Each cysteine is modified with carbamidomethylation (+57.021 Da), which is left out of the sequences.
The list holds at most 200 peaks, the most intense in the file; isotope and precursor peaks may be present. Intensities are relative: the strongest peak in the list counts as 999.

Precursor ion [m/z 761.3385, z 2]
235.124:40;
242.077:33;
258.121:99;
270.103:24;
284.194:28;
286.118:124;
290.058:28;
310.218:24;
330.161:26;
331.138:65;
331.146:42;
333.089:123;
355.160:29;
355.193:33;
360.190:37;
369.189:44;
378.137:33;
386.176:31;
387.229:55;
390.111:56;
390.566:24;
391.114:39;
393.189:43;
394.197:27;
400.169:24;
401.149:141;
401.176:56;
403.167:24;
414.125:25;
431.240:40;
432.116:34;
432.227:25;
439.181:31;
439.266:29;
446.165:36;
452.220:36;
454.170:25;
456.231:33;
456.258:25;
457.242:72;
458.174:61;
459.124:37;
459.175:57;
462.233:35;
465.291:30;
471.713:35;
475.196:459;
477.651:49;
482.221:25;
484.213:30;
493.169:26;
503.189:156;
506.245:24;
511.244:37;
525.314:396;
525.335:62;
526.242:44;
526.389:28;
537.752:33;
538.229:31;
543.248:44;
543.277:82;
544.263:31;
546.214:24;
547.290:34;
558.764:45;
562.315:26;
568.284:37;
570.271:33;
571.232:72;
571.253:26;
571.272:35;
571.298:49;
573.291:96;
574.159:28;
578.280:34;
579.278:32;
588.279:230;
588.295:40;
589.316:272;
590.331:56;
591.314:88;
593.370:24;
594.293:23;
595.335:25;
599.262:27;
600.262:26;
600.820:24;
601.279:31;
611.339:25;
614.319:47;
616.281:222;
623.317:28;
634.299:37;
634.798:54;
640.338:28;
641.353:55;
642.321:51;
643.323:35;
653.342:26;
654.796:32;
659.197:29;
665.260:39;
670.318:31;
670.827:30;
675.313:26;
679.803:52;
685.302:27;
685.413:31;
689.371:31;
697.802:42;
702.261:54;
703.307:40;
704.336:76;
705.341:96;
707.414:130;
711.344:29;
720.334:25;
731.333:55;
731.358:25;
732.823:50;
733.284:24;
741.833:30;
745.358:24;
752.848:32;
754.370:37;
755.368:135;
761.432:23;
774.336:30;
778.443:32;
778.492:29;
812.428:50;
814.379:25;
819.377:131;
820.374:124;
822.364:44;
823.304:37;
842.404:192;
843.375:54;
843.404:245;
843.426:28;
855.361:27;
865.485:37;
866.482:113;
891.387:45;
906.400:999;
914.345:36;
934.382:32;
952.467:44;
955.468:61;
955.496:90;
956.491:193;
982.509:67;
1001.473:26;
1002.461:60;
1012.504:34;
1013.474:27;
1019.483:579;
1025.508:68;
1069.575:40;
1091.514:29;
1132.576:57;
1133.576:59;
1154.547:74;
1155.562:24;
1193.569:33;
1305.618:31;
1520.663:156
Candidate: GCDGLLSDDPVM(ox)AR
Estimated confidence: firm
Formula: C60H100N18O24S2 | Source protein: Phosphatidylglycerol phospholipase C (SPAC4D7.02c, O14169) | Organism: Schizosaccharomyces pombe
Peak labels:
393.189 y3
589.316 y5
704.336 y6
819.377 y7
906.400 y8
1019.483 y9
1132.576 y10
732.823 y13^2
333.089 b3
390.111 b4
503.189 b5
616.281 b6
703.307 b7
525.314 y5-CH4SO
640.338 y6-CH4SO
755.368 y7-CH4SO
401.176 y7-H2O^2
842.404 y8-CH4SO
1001.473 y9-H2O
1002.461 y9-NH3
685.302 b7-H2O
475.196 a5
588.279 a6
675.313 a7
820.374 y7 13C
1133.576 y10 13C

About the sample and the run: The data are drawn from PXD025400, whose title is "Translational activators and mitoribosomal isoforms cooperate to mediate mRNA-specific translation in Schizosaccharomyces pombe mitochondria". The sample is from Schizosaccharomyces pombe 927. Experimental condition: material: mitochondria; extract: anti-cMyc immunoprecipitate. Proteolysis: trypsin. Tandem mass spectra were obtained on timsTOF Pro.